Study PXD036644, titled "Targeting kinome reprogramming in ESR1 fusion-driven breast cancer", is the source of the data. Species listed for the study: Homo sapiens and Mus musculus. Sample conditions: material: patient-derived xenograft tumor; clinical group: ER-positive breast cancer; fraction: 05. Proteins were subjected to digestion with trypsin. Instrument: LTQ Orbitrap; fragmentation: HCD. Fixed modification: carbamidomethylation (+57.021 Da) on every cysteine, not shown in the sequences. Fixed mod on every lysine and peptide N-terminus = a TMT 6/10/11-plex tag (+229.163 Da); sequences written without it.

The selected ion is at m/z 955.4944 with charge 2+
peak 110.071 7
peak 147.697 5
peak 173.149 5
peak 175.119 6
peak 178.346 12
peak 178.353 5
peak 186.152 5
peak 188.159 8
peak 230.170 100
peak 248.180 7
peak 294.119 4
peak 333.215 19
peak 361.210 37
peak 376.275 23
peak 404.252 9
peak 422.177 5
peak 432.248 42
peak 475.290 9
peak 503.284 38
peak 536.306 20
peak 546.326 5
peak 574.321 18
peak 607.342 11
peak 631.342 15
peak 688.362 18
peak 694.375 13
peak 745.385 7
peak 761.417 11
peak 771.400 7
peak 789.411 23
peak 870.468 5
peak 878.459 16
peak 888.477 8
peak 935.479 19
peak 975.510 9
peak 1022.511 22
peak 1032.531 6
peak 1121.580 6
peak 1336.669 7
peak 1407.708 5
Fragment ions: 376.275: y1+ +K, 536.306: y2+ +C, 607.342: y3+ +A, 694.375: y4+ +S, 878.459: y6+ +PS, 935.479: y7+ +G, 1022.511: y8+ +S, 1121.580: y9+ +V, 1336.669: y12+ +GGT, 1407.708: y13+ +A, 361.210: b1+ +M, 432.248: b2+ +A, 503.284: b3+ +A, 574.321: b4+ +A, 631.342: b5+ +G, 688.362: b6+ +G, 789.411: b7+ +T, 888.477: b8+ +V, 975.510: b9+ +S, 1032.531: b10+ +G, 771.400: b7-H2O+, 870.468: b8-H2O+, 333.215: a1+, 404.252: a2+, 475.290: a3+, 546.326: a4+, 761.417: a7+, 230.170: tag ion
Sequence: MAAAGGTVSGPSSACK (0.99)
Mods: only the fixed ones | Calculated mass: 1908.9803 Da | Error: -3.2 ppm | Intensity explained: 87% | Bond coverage: 14 of 15 | Measured neutral mass: 1908.974 Da | Stretches of unproven order: P11-S12